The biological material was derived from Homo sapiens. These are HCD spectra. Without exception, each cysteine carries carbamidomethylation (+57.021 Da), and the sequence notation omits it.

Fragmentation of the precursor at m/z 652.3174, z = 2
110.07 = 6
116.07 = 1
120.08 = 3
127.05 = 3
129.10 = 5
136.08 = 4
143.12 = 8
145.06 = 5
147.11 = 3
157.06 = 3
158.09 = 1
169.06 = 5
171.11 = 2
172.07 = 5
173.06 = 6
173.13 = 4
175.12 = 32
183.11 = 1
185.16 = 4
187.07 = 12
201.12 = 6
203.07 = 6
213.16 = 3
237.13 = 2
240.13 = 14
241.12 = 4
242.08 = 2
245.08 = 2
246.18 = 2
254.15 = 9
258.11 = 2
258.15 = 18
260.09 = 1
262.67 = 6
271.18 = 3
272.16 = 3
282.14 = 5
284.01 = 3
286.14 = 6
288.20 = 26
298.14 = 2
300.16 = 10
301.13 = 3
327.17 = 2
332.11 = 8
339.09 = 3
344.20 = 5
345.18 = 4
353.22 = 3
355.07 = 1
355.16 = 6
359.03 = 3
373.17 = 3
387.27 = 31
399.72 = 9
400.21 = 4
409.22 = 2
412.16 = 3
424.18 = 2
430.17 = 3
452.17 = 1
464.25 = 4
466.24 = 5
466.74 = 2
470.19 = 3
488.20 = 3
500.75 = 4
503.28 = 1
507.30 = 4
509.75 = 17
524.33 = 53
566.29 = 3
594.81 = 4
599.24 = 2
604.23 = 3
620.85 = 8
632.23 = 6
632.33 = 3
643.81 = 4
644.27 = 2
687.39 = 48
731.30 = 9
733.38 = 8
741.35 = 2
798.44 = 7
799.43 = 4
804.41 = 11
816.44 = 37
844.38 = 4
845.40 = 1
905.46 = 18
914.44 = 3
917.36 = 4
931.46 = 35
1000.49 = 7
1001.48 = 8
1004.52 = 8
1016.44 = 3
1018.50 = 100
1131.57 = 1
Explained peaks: 1018.50 [y8], 524.33 [y4], 687.39 [y5], 816.44 [y6], 931.46 [y7], 175.12 [y1], 387.27 [y3], 288.20 [y2], 258.15 [a3], 509.75 [y8++], 399.72 [y6-H2O++], 143.12 [internal-GI-CO], 1001.48 [y8-NH3], 332.11 [internal-SDE], 798.44 [y6-H2O], 1000.49 [y8-H2O], 355.16 [b4-H2O], 201.12 [internal-IS], 203.07 [internal-SD], 173.06 [b2], 286.14 [b3], 110.07 [immonium H], 145.06 [a2], 344.20 [y5++], 136.08 [immonium Y], 400.21 [y6-NH3++], 345.18 [a4], 185.16 [internal-VI-CO], 507.30 [y4-NH3], 643.81 [precursor-NH3++], 917.36 [b8], 594.81 [y10++], 173.13 [internal-IS-CO], 500.75 [y8-H2O++], 430.17 [internal-EYH], 301.13 [internal-YH], 566.29 [y9++], 914.44 [y7-NH3], 1016.44 [b9], 412.16 [internal-EYH-H2O], 271.18 [y2-NH3], 470.19 [b5-H2O], 213.16 [internal-VI], 373.17 [b4], 488.20 [b5], 245.08 [internal-DE], 237.13 [internal-HV], 171.11 [internal-GI], 599.24 [b6-H2O], 183.11 [internal-IS-H2O], 1131.57 [y9], 158.09 [y1-NH3]
Potential peptides: {"N[+0.9840]GISDEYHVIR": "99%"}
Theoretical neutral mass: 1302.6204 Da | Backbone bonds with an ion: 10 of 10 | From protein: Glutaryl-CoA dehydrogenase, mitochondrial (GCDH, Q92947) | Location: 392-402 | Observed mass: 1302.620 Da | Order taken from the database: none